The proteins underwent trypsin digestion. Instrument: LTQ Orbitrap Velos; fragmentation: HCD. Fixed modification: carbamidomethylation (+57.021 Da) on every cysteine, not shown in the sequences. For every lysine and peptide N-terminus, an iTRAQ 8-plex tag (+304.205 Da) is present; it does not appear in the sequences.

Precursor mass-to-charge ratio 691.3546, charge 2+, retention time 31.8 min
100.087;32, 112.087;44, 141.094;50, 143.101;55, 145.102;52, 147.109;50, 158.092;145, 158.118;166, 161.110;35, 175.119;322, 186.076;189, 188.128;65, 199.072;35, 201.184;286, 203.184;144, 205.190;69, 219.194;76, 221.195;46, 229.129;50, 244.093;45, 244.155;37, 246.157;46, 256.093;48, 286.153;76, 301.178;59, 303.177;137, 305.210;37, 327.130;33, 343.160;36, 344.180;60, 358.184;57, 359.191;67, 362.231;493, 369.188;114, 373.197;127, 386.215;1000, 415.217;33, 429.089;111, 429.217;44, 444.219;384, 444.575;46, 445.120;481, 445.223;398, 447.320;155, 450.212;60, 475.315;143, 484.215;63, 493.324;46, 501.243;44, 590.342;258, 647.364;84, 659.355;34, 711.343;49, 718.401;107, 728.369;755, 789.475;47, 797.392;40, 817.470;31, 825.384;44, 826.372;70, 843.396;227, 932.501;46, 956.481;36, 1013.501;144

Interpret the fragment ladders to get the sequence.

The 2+ precursor at m/z 691.3546 corresponds to a neutral mass of 1380.695 Da.

y series from the C-terminal end, starting value H2O + H+ (19.018):
y1 175.119: +156.101 = R
y2 246.157: +71.038 = A
y3 303.177: +57.020 = G
y4 450.212: +147.035 = M(+15.99)
Delta mass, final y ion to intact peptide (MH+): 931.49 = a gap of unknown composition

b series (read from the N-terminus; start 1.007, a proton):
b1 362.231: +361.224 = G with the terminal +304.21
b2 475.315: +113.084 = L/I
b3 590.342: +115.027 = D
b4 647.364: +57.022 = G
b5 718.401: +71.037 = A
b6 817.470: +99.069 = V
b7 932.501: +115.031 = D

GLDGAVDM[+15.9949]GAR, calculated mass 1380.697 Da, is the peptide that was matched. Caveat: nothing in these steps tells L from I.

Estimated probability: 99%
Explained peaks: {"y4-64": 386.215, "y8-64": 728.369, "b1": 362.231, "y1": 175.119, "b3": 590.342, "y9-64": 843.396, "a2": 447.320, "y1-17": 158.092, "b2": 475.315, "y3": 303.177, "b5": 718.401, "b4": 647.364, "y3-17": 286.153, "y4": 450.212, "y2-17": 229.129, "a6": 789.475, "y2": 246.157, "b7": 932.501, "DGA internal": 244.093, "imm(R-17)": 112.087, "y5-64": 501.243, "intact tag": 305.210, "y10-64": 956.481, "DGAV internal": 343.160, "parent-64^2": 659.355, "b6": 817.470}